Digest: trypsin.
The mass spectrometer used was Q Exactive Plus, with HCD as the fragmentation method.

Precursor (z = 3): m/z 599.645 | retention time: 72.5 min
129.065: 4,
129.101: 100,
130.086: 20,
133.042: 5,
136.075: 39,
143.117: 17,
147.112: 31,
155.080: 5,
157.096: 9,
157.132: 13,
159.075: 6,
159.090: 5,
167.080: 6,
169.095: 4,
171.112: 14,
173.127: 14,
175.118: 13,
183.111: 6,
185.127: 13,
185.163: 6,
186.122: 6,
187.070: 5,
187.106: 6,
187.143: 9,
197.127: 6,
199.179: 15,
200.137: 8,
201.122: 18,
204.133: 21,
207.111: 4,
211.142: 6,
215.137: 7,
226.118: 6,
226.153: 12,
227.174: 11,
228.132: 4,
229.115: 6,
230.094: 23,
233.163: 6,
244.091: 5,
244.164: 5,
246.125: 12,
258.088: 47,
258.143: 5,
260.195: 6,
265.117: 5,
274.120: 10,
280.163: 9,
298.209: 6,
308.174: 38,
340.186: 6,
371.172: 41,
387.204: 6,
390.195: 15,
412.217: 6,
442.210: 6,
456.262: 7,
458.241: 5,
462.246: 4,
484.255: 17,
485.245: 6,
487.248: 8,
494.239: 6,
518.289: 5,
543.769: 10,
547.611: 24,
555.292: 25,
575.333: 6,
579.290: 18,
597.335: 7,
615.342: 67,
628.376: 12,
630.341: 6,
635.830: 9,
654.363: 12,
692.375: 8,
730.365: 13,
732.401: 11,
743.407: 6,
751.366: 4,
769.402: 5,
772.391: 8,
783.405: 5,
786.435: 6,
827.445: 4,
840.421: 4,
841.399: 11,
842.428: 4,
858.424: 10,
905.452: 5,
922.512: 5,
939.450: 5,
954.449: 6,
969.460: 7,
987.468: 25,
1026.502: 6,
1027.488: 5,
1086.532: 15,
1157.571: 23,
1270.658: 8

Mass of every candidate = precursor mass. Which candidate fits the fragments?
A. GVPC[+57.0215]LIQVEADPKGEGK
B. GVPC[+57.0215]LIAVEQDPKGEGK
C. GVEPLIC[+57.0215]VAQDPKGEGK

B, that is, GVPC[+57.0215]LIAVEQDPKGEGK.

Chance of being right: 99%
Annotated peaks: 129.101 [a2+] | 615.342 [y6+] | 258.088 [internal PC[+57.0215]] | 371.172 [internal PC[+57.0215]L] | 308.174 [y6++] | 147.112 [y1+] | 987.468 [y9+] | 555.292 [internal PC[+57.0215]LIA] | 547.611 [y15+++] | 1157.571 [y11+] | 230.094 [internal PC[+57.0215]-CO] | 204.133 [y2+] | 130.086 [y1-NH3+] | 579.290 [y11++] | 201.122 [internal VE-CO] | 143.117 [internal AV-CO] | 484.255 [internal PC[+57.0215]LI] | 199.179 [internal LI-CO] | 390.195 [y4+] | 1086.532 [y10+] | 171.112 [internal AV] | 185.127 [internal IA] | 730.365 [y7+] | 157.132 [internal IA-CO] | 654.363 [internal PC[+57.0215]LIAV] | 226.153 [a3+] | 246.125 [internal C[+57.0215]L-CO] | 841.399 [y8-NH3+] | 227.174 [internal LI] | 543.769 [y10++] | 274.120 [internal C[+57.0215]L] | 858.424 [y8+] | 157.096 [b2+] | 635.830 [y12++] | 772.391 [y14++] | 692.375 [y13++] | 1270.658 [y12+] | 969.460 [y9-H2O+] | 597.335 [y6-H2O+] | 187.106 [y2-NH3+] | 387.204 [internal C[+57.0215]LI] | 229.115 [internal VE] | 159.075 [internal GE-CO] | 494.239 [y9++] | 412.217 [internal PKGE] | 298.209 [internal LIA] | 197.127 [internal VP] | 186.122 [y2-H2O+] | 187.070 [internal GE] | 518.289 [y5+] | 458.241 [internal C[+57.0215]LIA] | 244.091 [internal QD] | 133.042 [immonium C(cam)] | 840.421 [y8-H2O+]